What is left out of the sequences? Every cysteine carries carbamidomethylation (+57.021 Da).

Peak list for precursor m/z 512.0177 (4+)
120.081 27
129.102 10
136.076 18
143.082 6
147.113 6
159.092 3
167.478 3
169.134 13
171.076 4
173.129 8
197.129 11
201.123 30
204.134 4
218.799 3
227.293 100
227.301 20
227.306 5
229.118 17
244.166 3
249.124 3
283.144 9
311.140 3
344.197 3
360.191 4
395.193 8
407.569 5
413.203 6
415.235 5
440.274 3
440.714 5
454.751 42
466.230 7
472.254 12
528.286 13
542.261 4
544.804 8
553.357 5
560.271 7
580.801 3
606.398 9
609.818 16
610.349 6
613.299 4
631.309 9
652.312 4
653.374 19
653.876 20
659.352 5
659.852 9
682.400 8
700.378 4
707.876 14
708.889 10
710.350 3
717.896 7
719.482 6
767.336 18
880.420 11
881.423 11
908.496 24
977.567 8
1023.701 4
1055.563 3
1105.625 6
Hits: {"ESPVFAPVYFPEELHRK": "99%"}
Formula: C97H141N23O26
Explained intensity: 38%
Cleavages seen: 11 of 16
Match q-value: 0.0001
Protein match: Heme oxygenase 1 (HMOX1, P09601)
Residues: 70-86
Taxon: Homo sapiens
Labelled peaks:
y1 147.113
y3 440.274
y4 553.357
y5 682.400
y7 908.496
y7^2 454.751
y8 1055.563
y8^2 528.286
y9^2 609.818
y10^2 659.352
y11^2 707.876
y11^3 472.254
b4 413.203
b5 560.271
b6 631.309
y1-H2O 129.102
b4-H2O 395.193
b5-H2O 542.261
b6-H2O 613.299
b7-H2O 710.350
int PVF 344.197
int PVY 360.191
int PVFA 415.235
imm. F 120.081
imm. Y 136.076
Probable co-eluting peptide: AAIDWFDGK [z=2] - b2 143.082, y2 204.134, y4 466.230, y5 652.312, y6 767.336, y7 880.420

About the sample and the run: The sample material stems from Homo sapiens. The proteins underwent trypsin digestion. Fragmentation by HCD; spectra measured on Orbitrap Exploris 480.